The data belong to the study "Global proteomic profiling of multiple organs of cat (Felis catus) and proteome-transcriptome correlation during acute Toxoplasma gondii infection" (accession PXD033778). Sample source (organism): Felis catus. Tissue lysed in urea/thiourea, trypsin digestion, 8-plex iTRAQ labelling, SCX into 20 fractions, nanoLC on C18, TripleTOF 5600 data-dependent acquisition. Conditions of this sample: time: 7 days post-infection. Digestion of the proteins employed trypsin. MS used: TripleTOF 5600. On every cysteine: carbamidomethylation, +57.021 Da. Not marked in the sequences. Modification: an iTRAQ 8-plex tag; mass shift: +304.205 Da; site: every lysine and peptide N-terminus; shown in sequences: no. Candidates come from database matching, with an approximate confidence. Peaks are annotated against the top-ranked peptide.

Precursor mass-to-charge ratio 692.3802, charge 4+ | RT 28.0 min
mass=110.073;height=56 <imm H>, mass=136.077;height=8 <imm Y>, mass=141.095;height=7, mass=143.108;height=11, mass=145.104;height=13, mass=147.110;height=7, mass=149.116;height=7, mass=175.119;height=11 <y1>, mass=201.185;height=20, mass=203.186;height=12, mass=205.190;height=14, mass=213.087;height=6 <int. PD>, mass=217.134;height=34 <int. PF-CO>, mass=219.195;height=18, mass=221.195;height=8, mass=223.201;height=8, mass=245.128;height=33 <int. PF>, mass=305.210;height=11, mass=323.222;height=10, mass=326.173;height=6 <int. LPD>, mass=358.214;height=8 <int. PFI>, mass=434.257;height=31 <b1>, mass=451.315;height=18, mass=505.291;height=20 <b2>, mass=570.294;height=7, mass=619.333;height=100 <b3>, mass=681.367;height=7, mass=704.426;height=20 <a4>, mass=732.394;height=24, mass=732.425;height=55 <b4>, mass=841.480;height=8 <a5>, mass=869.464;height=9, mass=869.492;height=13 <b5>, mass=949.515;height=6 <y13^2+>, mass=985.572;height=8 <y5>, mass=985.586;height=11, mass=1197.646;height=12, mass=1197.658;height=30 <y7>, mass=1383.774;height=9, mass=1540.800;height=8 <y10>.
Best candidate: EANIHPFIETLPDKYNTR
Assignment confidence: 0.99
Theoretical neutral mass: 2765.4962 Da; Mass error: -1.6 ppm; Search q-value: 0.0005; Neutral mass: 2765.492 Da